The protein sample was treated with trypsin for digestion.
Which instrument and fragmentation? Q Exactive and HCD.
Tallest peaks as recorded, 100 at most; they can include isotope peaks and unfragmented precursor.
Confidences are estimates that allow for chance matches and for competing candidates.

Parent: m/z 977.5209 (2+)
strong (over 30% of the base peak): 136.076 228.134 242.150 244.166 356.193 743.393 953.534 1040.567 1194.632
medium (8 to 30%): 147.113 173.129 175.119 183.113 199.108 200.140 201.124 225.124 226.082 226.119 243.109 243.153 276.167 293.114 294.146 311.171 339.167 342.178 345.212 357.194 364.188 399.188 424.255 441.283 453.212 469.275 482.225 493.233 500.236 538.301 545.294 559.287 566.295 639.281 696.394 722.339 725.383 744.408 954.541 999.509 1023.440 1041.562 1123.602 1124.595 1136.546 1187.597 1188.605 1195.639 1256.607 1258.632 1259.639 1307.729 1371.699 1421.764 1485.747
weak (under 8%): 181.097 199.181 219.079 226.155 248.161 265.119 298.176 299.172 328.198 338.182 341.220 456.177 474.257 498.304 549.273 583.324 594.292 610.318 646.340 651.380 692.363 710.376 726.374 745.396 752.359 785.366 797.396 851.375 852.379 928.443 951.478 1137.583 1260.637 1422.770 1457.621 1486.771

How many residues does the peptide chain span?
It contains 18 residues.

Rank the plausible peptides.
{"LQNINLAM(ox)SPLPTAETPK": "firm, 99%"}

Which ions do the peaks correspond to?
147.113 [y1]; 244.166 [y2]; 345.212 [y3]; 474.257 [y4]; 545.294 [y5]; 646.340 [y6]; 743.393 [y7]; 953.534 [y9]; 1040.567 [y10]; 1187.597 [y11]; 594.292 [y11++]; 1258.632 [y12]; 1371.699 [y13]; 1485.747 [y14]; 242.150 [b2]; 356.193 [b3]; 469.275 [b4]; 583.324 [b5]; 696.394 [b6]; 226.155 [y2-H2O]; 725.383 [y7-H2O]; 726.374 [y7-NH3]; 1123.602 [y11-CH4SO]; 1421.764 [y14-CH4SO]; 225.124 [b2-NH3]; 338.182 [b3-H2O]; 339.167 [b3-NH3]; 566.295 [b5-NH3]; 1194.632 [b11-NH3]; 328.198 [a3]; 441.283 [a4]; 181.097 [int. PT-H2O]; 199.108 [int. PT]; 200.140 [int. NI-CO]; 219.079 [int. AM(ox)]; 228.134 [int. NI]; 243.109 [int. QN]; 298.176 [int. SPL]; 299.172 [int. NLA]; 341.220 [int. INL]; 342.178 [int. NIN]; 399.188 [int. PTAE]; 500.236 [int. PTAET]; 243.153 [b2 iso1]; 357.194 [b3 iso1]; 954.541 [y9 iso1]; 1041.562 [y10 iso1]; 1188.605 [y11 iso1]; 1195.639 [b11-NH3 iso1]; 1259.639 [y12 iso1]; 1260.637 [y12 iso2]; 1422.770 [y14-CH4SO iso1]

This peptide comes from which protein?
Hypoxia-inducible factor 1-alpha (HIF1A, Q16665), residues 443 to 460.

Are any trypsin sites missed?
Count: 0.

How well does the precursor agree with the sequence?
m/z (calc) = 977.5193; error = +1.6 ppm.